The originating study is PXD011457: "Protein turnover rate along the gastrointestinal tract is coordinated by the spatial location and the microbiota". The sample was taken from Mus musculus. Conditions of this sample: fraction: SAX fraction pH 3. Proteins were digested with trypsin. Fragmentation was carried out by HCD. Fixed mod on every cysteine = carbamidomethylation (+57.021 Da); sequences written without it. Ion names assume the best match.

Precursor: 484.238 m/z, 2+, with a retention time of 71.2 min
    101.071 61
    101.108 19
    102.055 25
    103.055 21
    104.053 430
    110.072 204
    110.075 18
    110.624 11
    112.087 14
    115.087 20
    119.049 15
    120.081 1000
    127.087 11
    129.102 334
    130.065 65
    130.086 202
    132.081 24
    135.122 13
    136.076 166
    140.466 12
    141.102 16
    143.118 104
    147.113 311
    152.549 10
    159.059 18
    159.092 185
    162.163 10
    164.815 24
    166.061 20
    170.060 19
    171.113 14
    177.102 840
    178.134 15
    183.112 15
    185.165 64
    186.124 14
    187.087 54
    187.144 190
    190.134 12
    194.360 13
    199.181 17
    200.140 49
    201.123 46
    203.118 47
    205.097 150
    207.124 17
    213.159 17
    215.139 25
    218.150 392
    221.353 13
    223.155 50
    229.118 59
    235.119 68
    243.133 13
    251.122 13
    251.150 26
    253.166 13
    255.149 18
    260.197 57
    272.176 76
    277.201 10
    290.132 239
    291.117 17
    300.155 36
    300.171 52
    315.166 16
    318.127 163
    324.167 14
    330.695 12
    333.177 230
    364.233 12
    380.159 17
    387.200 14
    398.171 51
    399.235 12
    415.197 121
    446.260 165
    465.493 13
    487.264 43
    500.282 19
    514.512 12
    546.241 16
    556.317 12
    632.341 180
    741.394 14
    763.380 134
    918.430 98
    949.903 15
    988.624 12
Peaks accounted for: 147.113 is y1 | 218.150 is y2 | 333.177 is y3 | 446.260 is y4 | 632.341 is y5 | 763.380 is y6 | 205.097 is b2 | 129.102 is y1-H2O | 130.086 is y1-NH3 | 200.140 is y2-H2O | 201.123 is y2-NH3 | 315.166 is y3-H2O | 187.087 is b2-H2O | 318.127 is b3-H2O | 177.102 is a2 | 229.118 is int. LD | 272.176 is int. WL-CO | 300.155 is int. LDA | 300.171 is int. WL | 415.197 is int. WLD | 546.241 is int. MWLD | 101.108 is imm K | 104.053 is imm M | 120.081 is imm F | 159.092 is imm W
Interpretation: GFMWLDAK
Match confidence: very strong
Next best: none in contention
Modifications: none | Molecular formula: C46H66N10O11S | Cleavages seen: 6 of 7 | Protein's organism: Mus musculus